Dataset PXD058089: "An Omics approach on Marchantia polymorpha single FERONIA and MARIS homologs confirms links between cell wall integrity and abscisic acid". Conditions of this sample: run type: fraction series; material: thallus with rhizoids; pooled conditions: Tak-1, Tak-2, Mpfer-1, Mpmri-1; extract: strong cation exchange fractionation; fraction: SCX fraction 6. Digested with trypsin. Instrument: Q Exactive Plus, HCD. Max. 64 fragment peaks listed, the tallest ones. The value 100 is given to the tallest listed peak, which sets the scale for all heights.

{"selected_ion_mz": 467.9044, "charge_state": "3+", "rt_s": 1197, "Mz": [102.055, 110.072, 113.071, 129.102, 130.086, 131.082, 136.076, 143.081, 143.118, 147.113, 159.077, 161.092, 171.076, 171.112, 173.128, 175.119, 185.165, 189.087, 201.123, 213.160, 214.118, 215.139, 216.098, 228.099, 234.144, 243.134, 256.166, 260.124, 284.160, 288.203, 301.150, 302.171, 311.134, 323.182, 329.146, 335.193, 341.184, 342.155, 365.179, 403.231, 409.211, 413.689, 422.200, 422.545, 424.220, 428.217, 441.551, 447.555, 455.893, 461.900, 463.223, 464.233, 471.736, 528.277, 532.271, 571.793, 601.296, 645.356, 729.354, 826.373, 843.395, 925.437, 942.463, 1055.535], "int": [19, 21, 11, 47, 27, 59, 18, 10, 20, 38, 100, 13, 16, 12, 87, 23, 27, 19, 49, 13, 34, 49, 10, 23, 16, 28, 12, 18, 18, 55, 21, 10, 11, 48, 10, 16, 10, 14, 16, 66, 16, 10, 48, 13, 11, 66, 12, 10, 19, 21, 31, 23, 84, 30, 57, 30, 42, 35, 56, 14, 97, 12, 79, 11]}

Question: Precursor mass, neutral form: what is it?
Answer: In daltons, 1400.691, from (m/z − 1.00728) × 3.

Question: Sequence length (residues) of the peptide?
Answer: 14 amino acid residues.

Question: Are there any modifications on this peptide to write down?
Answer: No, there is none to report.

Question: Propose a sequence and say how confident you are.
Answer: TGTSIVNGAHETSK
Conf.: high, 99%

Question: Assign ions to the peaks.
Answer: 102.055 -> Imm-E | 110.072 -> Imm-H | 129.102 -> y1-H2O | 130.086 -> y1-NH3 | 131.082 -> a2 | 147.113 -> y1 | 159.077 -> b2 | 161.092 -> int(TS-CO) | 171.076 -> int(TS-H2O) | 173.128 -> int(SI-CO) | 185.165 -> int(IV-CO) | 189.087 -> int(TS) | 201.123 -> int(SI) | 213.160 -> int(IV) | 214.118 -> int(VN) | 234.144 -> y2 | 260.124 -> b3 | 284.160 -> int(TSI-H2O) | 301.150 -> y5^2 | 302.171 -> int(TSI) | 329.146 -> b4-H2O | 335.193 -> y3 | 365.179 -> y7^2 | 413.689 -> y8-NH3^2 | 422.200 -> y8^2 | 461.900 -> parent-H2O^3 | 463.223 -> y9-NH3^2 | 464.233 -> y4 | 471.736 -> y9^2 | 528.277 -> y10^2 | 571.793 -> y11^2 | 601.296 -> y5 | 729.354 -> y7 | 826.373 -> y8-NH3 | 843.395 -> y8 | 925.437 -> y9-NH3 | 942.463 -> y9

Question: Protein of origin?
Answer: W2 domain-containing protein (AXG93_685s1060, A0A176WF14), residues 211 to 224.

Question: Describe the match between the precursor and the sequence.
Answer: The theoretical value, m/z 467.9038, yields a relative error of +1.3 ppm.